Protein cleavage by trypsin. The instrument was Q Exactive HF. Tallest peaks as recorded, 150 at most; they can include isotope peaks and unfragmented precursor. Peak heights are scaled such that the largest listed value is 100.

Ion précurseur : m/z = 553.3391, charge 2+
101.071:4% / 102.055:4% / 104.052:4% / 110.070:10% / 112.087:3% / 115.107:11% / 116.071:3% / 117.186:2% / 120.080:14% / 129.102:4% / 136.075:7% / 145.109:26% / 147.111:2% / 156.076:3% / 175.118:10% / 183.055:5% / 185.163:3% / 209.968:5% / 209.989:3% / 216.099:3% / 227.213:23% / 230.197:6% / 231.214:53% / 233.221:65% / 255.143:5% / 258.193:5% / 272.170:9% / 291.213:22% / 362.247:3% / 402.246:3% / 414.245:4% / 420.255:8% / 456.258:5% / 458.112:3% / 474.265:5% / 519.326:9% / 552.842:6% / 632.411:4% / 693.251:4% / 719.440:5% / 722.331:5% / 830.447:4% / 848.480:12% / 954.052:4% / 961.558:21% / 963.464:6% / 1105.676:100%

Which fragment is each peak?
y1 (291.21), y2 (420.26), y3 (519.33), y4 (632.41), y5 (719.44), y6 (848.48), b1 (258.19), b3 (474.27), y2-H2O (402.25), b3-H2O (456.26), a1 (230.20), immonium E (102.06), whole tag (145.11), reporter (115.11)

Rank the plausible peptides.
(+144.10)-LESLVEK(+144.10) 98%

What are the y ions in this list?
y1, y2, y3, y4, y5 and y6.

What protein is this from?
Histidine--tRNA ligase, cytoplasmic (TRITD_1Bv1G048890, A0A9R0V707, Triticum turgidum), residues 431 to 437; it is shared, with other genes numbering 11.